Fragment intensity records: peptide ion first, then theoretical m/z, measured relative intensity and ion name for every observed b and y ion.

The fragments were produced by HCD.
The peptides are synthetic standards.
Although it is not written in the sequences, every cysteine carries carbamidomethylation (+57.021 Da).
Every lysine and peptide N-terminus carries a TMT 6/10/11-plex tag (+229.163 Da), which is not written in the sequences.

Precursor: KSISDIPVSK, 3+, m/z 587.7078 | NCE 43
294.218	2	b1^2
330.218	2	y4^2
337.734	8	b2^2
376.276	9	y1
394.276	5	b3^2
437.792	5	b4^2
463.308	33	y2
495.305	100	b5^2
551.847	5	b6^2
562.376	12	y3
587.428	3	b1
600.374	2	b7^2
659.429	30	y4
674.460	2	b2
772.513	4	y5
974.572	1	y7
989.603	14	b5
1102.687	1	b6

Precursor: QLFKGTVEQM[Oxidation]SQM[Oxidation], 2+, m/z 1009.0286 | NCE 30
166.053	14	y1
294.112	15	y2
358.229	34	b1
381.144	18	y3
471.313	28	b2
528.179	11	y4
567.358	11	b6^2
616.892	25	b7^2
618.381	21	b3
656.238	8	y5
681.413	47	b8^2
745.443	76	b9^2
785.280	5	y6
818.960	61	b10^2
862.476	46	b11^2
884.349	2	y7
926.506	100	b12^2
975.639	35	b4
1032.661	9	b5
1042.418	5	y9
1133.708	21	b6
1232.777	34	b7
1361.819	39	b8
1399.676	4	y10
1489.878	27	b9
1546.744	3	y11
1636.913	7	b10
1723.945	8	b11

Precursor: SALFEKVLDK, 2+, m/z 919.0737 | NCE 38
317.202	15	b1
376.276	100	y1
388.239	28	b2
491.303	17	y2
501.323	27	b3
530.860	6	y5^2
567.850	5	b6^2
604.387	15	y3
617.384	11	b7^2
648.392	10	b4
668.916	5	y7^2
673.926	9	b8^2
703.455	14	y4
725.458	5	y8^2
731.440	36	b9^2
760.976	9	y9^2
777.434	14	b5
1060.713	9	y5
1134.692	16	b6
1189.756	7	y6
1233.761	7	b7
1336.824	10	y7
1346.845	4	b8
1449.908	5	y8
1461.872	19	b9